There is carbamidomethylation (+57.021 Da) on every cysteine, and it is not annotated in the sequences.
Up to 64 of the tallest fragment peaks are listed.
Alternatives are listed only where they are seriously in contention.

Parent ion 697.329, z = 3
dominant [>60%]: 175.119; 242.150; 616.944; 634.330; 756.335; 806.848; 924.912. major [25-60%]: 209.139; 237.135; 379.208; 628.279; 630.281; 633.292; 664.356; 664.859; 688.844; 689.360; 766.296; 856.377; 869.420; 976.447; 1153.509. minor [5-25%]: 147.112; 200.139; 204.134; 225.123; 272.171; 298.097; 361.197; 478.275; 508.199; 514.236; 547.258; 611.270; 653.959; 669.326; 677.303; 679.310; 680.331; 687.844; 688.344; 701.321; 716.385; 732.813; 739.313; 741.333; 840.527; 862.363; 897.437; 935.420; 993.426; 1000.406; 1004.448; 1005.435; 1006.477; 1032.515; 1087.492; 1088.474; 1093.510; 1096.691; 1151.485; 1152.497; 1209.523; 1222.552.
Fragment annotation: 806.85 -> y13++; 756.34 -> y6+; 175.12 -> y1+; 616.94 -> y15+++; 924.91 -> y15++; 242.15 -> b2+; 856.38 -> y14++; 379.21 -> b3+; 869.42 -> y7+; 237.14 -> internal HV; 209.14 -> internal HV-CO; 628.28 -> y5+; 732.81 -> y12-NH3++; 677.30 -> y11++; 225.12 -> b2-NH3+; 741.33 -> y12++; 1093.51 -> y9+; 361.20 -> b3-H2O+; 1006.48 -> y8+; 547.26 -> y9++; 478.28 -> b4+; 739.31 -> y6-NH3+; 1222.55 -> y10+; 514.24 -> y4+
Proposed sequence: LQHVMQMESHIQNHSDR - near certain, 99%
Modified residues: none
Matched intensity: 49%
Bonds covered: 13 of 16
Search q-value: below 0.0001
Precursor neutral mass: 2088.965 Da

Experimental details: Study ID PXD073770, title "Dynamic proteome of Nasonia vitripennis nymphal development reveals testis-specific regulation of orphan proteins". Sample origin: Nasonia vitripennis. The protease used was trypsin. The data come from Q Exactive HF.